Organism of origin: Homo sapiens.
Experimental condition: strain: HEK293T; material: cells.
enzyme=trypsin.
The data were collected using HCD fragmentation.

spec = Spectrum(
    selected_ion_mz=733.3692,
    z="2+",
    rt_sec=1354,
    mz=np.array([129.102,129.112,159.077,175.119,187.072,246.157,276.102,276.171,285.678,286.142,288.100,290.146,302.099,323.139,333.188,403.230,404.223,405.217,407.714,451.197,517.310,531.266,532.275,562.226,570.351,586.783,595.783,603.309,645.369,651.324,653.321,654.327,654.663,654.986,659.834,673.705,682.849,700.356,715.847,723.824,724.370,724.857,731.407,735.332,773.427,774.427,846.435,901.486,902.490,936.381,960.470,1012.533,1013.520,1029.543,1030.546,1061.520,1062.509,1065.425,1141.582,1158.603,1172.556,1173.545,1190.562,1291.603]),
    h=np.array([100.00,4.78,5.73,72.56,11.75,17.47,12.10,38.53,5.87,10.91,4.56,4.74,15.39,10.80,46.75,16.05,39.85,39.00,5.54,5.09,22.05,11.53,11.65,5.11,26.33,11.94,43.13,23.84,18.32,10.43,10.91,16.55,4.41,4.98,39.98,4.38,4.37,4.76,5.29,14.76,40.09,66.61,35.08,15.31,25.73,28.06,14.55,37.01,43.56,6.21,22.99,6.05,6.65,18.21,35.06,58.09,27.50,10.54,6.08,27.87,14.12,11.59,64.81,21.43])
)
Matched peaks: 175.12 [y1]; 290.15 [y2]; 403.23 [y3]; 532.28 [y4]; 603.31 [y5]; 731.41 [y6]; 846.44 [y7]; 960.47 [y8]; 1061.52 [y9]; 531.27 [y9^2]; 1190.56 [y10]; 595.78 [y10^2]; 659.83 [y11^2]; 276.17 [b2]; 405.22 [b3]; 735.33 [b6]; 1291.60 [b11]; 1172.56 [y10-H2O]; 1173.55 [y10-NH3]; 586.78 [y10-H2O^2]; 651.32 [y11-NH3^2]; 724.37 [prec-H2O^2]; 724.86 [prec-NH3^2]
Top hit: FKETNDKAELDR
Assignment confidence: 0.99
Error: +2.0 ppm; Explained intensity: 49%; Organism: Homo sapiens; Measured neutral mass: 1464.724 Da; Residues the ladder does not order: none